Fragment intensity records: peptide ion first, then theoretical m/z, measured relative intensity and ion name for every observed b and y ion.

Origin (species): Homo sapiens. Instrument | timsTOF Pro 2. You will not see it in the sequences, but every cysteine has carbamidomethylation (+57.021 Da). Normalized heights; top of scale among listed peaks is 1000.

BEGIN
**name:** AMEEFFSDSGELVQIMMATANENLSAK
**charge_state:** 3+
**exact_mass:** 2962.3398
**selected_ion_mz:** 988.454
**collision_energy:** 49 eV
#ProductMz | RA | label
418.266 | 449 | y4
575.282 | 1000 | y11++
608.238 | 449 | b5
661.352 | 385 | y6
755.307 | 262 | b6
775.394 | 941 | y7
810.908 | 369 | y15++
846.432 | 417 | y8
947.479 | 476 | y9
957.366 | 64 | b8
1018.516 | 353 | y10
1044.398 | 267 | b9
1061.511 | 732 | y20++
1101.419 | 289 | b10
1149.557 | 262 | y11
1230.462 | 300 | b11
1280.597 | 315 | y12
1343.546 | 219 | b12
1442.614 | 166 | b13
1521.740 | 251 | y14
1570.673 | 144 | b14
END

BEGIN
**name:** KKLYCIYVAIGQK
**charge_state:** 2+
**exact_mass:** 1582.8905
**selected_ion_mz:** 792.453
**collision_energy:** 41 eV
#ProductMz | RA | label
332.193 | 823 | y3
516.314 | 621 | y5
533.345 | 524 | b4
615.382 | 1000 | y6
693.375 | 927 | b5
778.446 | 541 | y7
806.459 | 637 | b6
891.530 | 355 | y8
969.523 | 298 | b7
1051.560 | 395 | y9
1139.628 | 823 | b9
1214.624 | 306 | y10
1252.712 | 194 | b10
END

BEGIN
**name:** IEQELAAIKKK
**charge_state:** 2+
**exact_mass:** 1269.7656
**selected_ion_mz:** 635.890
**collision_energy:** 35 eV
#ProductMz | RA | label
243.134 | 548 | b2
500.235 | 510 | b4
516.387 | 539 | y4
587.424 | 817 | y5
613.319 | 442 | b5
658.461 | 692 | y6
755.393 | 894 | b7
771.545 | 490 | y7
868.477 | 481 | b8
900.588 | 1000 | y8
1028.646 | 673 | y9
1157.689 | 827 | y10
END

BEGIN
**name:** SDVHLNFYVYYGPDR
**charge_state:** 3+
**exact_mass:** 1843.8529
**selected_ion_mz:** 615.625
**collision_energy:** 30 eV
#ProductMz | RA | label
304.145 | 604 | y5++
387.199 | 402 | y3
407.198 | 244 | b7++
439.194 | 738 | b4
444.220 | 695 | y4
552.278 | 482 | b5
607.283 | 342 | y5
666.321 | 390 | b6
770.347 | 1000 | y6
772.370 | 366 | y12++
813.389 | 494 | b7
869.415 | 372 | y7
976.452 | 646 | b8
1032.479 | 604 | y8
1075.521 | 317 | b9
1238.584 | 451 | b10
1401.647 | 372 | b11
1406.674 | 55 | y11
END

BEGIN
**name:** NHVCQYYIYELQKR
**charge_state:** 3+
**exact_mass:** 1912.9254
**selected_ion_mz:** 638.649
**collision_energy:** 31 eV
#ProductMz | RA | label
252.109 | 521 | b2
351.178 | 325 | b3
431.272 | 364 | y3
511.208 | 479 | b4
539.742 | 588 | b8++
544.357 | 378 | y4
556.809 | 311 | y8++
639.267 | 598 | b5
673.399 | 354 | y5
782.385 | 177 | y11++
802.330 | 583 | b6
836.462 | 1000 | y6
949.547 | 48 | y7
965.393 | 392 | b7
1078.478 | 569 | b8
1241.541 | 302 | b9
1370.583 | 249 | b10
END

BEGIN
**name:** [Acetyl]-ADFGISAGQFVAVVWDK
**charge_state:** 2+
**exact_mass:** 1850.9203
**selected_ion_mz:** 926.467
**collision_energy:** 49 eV
#ProductMz | RA | label
376.150 | 497 | b3
433.172 | 671 | b4
448.219 | 188 | y3
546.256 | 577 | b5
547.287 | 315 | y4
633.288 | 369 | b6
646.356 | 1000 | y5
717.393 | 389 | y6
889.405 | 510 | b9
1091.588 | 322 | y9
1148.610 | 342 | y10
1306.679 | 235 | y12
END

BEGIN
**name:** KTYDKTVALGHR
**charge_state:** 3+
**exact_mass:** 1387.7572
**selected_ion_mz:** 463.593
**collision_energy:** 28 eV
#ProductMz | RA | label
277.164 | 152 | y5++
318.671 | 396 | b5++
369.195 | 400 | b6++
369.199 | 339 | y3
377.222 | 461 | y7++
454.248 | 426 | b8++
482.283 | 700 | y4
539.301 | 274 | b10++
553.320 | 1000 | y5
580.315 | 817 | y10++
636.335 | 426 | b5
652.389 | 635 | y6
737.383 | 361 | b6
753.437 | 213 | y7
836.451 | 313 | b7
881.532 | 230 | y8
907.488 | 496 | b8
996.559 | 222 | y9
END

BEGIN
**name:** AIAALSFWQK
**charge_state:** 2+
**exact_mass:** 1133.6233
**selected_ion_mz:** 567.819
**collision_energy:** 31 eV
#ProductMz | RA | label
256.166 | 450 | b3
608.319 | 750 | y4
674.387 | 725 | b7
695.351 | 350 | y5
808.435 | 1000 | y6
879.472 | 542 | y7
950.509 | 83 | y8
1063.594 | 283 | y9
END

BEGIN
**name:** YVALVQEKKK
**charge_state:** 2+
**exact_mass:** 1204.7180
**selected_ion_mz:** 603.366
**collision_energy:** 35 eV
#ProductMz | RA | label
263.139 | 705 | b2
334.176 | 1000 | b3
403.303 | 716 | y3
532.345 | 811 | y4
660.404 | 221 | y5
759.472 | 832 | y6
872.556 | 853 | y7
943.594 | 684 | y8
END

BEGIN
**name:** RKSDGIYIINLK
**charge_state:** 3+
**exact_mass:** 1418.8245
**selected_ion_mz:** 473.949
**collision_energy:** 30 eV
#ProductMz | RA | label
260.197 | 58 | y2
372.235 | 123 | b3
374.240 | 118 | y3
487.262 | 224 | b4
487.324 | 409 | y4
544.284 | 1000 | b5
600.408 | 530 | y5
632.369 | 67 | y11++
657.368 | 240 | b6
763.471 | 518 | y6
820.431 | 48 | b7
876.555 | 18 | y7
933.515 | 80 | b8
933.577 | 20 | y8
END

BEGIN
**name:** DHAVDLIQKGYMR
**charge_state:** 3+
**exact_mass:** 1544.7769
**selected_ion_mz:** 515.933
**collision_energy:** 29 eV
#ProductMz | RA | label
253.093 | 357 | b2
324.130 | 850 | b3
327.673 | 686 | y5++
382.701 | 686 | b7++
423.199 | 771 | b4
448.245 | 707 | y7++
469.223 | 479 | y3
504.787 | 779 | y8++
526.244 | 964 | y4
538.226 | 729 | b5
539.288 | 1000 | b10++
562.300 | 414 | y9++
611.834 | 579 | y10++
647.353 | 821 | y11++
651.310 | 643 | b6
654.339 | 543 | y5
764.394 | 700 | b7
782.398 | 521 | y6
892.452 | 343 | b8
895.482 | 586 | y7
1008.566 | 257 | y8
1123.593 | 64 | y9
END

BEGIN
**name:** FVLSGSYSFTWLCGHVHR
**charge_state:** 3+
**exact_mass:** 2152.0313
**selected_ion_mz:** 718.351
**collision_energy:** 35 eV
#ProductMz | RA | label
360.228 | 1000 | b3
411.246 | 587 | y3
447.260 | 406 | b4
591.314 | 239 | b6
605.327 | 464 | y5
700.338 | 848 | y11++
765.357 | 362 | y6
781.870 | 957 | y12++
825.386 | 413 | y13++
841.409 | 638 | b8
853.896 | 370 | y14++
878.441 | 551 | y7
897.412 | 884 | y15++
953.954 | 486 | y16++
1064.521 | 167 | y8
1165.568 | 167 | y9
1312.637 | 471 | y10
1562.732 | 435 | y12
END